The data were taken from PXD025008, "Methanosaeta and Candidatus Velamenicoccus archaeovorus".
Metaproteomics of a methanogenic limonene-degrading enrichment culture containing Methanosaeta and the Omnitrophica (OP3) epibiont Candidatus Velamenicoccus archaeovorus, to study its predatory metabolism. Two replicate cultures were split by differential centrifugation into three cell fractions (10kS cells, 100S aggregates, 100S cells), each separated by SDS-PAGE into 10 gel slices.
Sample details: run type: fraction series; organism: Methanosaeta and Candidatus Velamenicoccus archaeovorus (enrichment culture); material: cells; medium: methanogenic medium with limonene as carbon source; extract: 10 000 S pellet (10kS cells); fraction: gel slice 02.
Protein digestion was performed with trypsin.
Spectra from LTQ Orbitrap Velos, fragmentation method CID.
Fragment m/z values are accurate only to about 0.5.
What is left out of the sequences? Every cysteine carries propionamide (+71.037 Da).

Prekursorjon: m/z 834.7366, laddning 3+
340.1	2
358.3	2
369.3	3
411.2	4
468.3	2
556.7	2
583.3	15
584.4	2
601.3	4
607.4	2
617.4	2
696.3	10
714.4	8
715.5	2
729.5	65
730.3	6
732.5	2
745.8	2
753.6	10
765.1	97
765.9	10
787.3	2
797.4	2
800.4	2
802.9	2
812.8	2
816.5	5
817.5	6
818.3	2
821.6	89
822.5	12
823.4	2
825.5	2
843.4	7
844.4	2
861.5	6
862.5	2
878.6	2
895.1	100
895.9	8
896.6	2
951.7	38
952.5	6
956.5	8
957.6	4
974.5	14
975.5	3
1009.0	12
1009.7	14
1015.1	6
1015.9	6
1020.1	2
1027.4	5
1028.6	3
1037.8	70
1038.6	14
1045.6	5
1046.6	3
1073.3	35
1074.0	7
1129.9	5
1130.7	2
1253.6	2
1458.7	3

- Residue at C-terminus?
  The residue is arginine (R).

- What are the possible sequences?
  EDLAGDLFLAPFTAENHYEPPR
P(correct): 99%

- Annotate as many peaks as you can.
  369.3 → y3
729.5 → y12++
765.1 → y13++
821.6 → y14++
895.1 → y15++
951.7 → y16++
1009.0 → y17++
1037.8 → y18++
1073.3 → y19++
1129.9 → y20++
753.6 → y20+++
358.3 → b3
601.3 → b6
714.4 → b7
861.5 → b8
974.5 → b9
1045.6 → b10
411.2 → b4-H2O
468.3 → b5-H2O
583.3 → b6-H2O
843.4 → b8-H2O
956.5 → b9-H2O
1027.4 → b10-H2O
696.3 → b7-H2O or b13++
584.4 → b6-H2O isotope
715.5 → b7 isotope
844.4 → b8-H2O isotope
862.5 → b8 isotope
957.6 → b9-H2O isotope
975.5 → b9 isotope
1046.6 → b10 isotope

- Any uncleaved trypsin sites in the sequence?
  No missed cleavages.

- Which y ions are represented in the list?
  y3, y12, y13, y14, y15, y16, y17, y18, y19 and y20.

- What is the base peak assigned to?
  m/z 895.1 = y15++; the last 15 residues (FLAPFTAENHYEPPR), charge 2+.